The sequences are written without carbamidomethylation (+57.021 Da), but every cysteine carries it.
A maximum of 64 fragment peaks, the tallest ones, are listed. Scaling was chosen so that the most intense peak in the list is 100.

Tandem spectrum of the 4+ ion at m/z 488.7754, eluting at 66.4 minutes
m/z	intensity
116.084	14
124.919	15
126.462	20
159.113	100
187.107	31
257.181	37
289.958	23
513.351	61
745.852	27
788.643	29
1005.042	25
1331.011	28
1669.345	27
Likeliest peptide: SVATLLMHMLQVDPLKR
Reliability: 60%
Also possible: none in contention
Fragment ions: {"a2": 159.113, "b2": 187.107, "y4++": 257.181, "y4": 513.351}

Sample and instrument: The sample analysed here came from Homo sapiens. Sample details: strain: HAP1; material: cells; genotype: ADO knockout, transfected with JUNB-FLAG plasmid; health: chronic myelogenous leukemia derived cell line; treatment: non-targeting control siRNA; dose: 25 nM siRNA; medium: IMDM; extract: JUNB-FLAG immunoprecipitation (Flag-Trap), Arg-C digest. Spectra were recorded on Orbitrap Eclipse using HCD fragmentation.